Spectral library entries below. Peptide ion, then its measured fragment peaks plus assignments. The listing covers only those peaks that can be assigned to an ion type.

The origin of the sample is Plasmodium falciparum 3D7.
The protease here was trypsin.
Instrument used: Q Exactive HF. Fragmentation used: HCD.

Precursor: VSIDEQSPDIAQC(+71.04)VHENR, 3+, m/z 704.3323
159.113: 32% = a2
169.097: 9% = b2-H2O
173.129: 55% = int SI-CO
175.119: 23% = y1
185.092: 15% = int SP
187.108: 34% = b2
198.087: 11% = int QS-H2O
201.124: 31% = int SI
213.087: 74% = int PD
216.098: 9% = int QS
217.082: 23% = int DE-CO
229.118: 24% = int ID
240.098: 14% = int EQ-H2O
245.077: 44% = int DE
258.108: 8% = int EQ
272.136: 6% = y2-NH3
282.109: 9% = int SPD-H2O
282.181: 10% = b3-H2O
289.162: 48% = y2
300.119: 32% = int SPD
316.150: 23% = int SID
326.172: 22% = int PDI
355.125: 8% = int DEQ-H2O
358.164: 7% = int IDE
373.135: 17% = int DEQ
397.210: 10% = b4-H2O
413.202: 6% = int SPDI
418.204: 29% = y3
460.166: 10% = int DEQS
514.243: 10% = y8 2+
525.265: 8% = int PDIAQ
538.236: 10% = y4-NH3
555.263: 71% = y4
570.782: 8% = y9 2+
628.292: 7% = y10 2+
654.335: 27% = y5
668.308: 6% = y11-NH3 2+
676.820: 28% = y11 2+
720.339: 7% = y12 2+
720.841: 9% = y12 2+ isotope
775.367: 6% = y13-H2O 2+
811.356: 7% = y6-NH3
828.379: 65% = y6
939.415: 15% = y7-NH3
956.438: 55% = y7
1010.446: 8% = y8-NH3
1027.474: 100% = y8
1140.561: 31% = y9
1255.582: 19% = y10
1335.610: 8% = y11-NH3
1352.639: 62% = y11
1439.669: 21% = y12
Reliability: good